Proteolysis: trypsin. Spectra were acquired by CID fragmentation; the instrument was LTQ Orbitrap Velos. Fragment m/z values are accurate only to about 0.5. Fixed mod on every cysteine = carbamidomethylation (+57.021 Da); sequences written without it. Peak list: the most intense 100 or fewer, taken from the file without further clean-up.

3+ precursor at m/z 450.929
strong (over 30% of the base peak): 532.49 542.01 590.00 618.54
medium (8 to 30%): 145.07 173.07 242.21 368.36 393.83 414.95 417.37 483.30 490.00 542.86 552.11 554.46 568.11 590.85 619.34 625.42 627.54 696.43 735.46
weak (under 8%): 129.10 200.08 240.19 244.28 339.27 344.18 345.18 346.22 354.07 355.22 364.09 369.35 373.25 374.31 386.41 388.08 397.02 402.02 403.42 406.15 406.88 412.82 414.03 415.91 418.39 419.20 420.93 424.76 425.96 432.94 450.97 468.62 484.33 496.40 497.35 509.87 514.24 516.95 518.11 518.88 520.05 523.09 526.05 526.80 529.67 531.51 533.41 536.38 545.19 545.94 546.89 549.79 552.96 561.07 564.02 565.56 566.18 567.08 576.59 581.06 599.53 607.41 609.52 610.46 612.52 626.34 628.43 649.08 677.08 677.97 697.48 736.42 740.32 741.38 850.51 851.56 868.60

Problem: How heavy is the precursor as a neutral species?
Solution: First m/z − 1.00728, then × 3: 1349.765 Da.

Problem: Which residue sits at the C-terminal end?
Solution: Proline [P].

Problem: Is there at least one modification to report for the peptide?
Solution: No modifications to list.

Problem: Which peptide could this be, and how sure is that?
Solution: TAAEKPAAKPAAKP 99%

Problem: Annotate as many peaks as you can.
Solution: 618.54 [b13++] | 590.00 [y12++] | 393.83 [y12+++] | 483.30 [y5 or b10++] | 554.46 [b12++ or y11++] | 368.36 [y4-H2O or y8-H2O++] | 242.21 [y5++ or b5-H2O++] | 417.37 [y13+++ or y9-NH3++] | 145.07 [a2] | 173.07 [b2] | 625.42 [y13++] | 490.00 [y10++] | 740.32 [b8] | 373.25 [b4] | 868.60 [b9] | 741.38 [b8 isotope]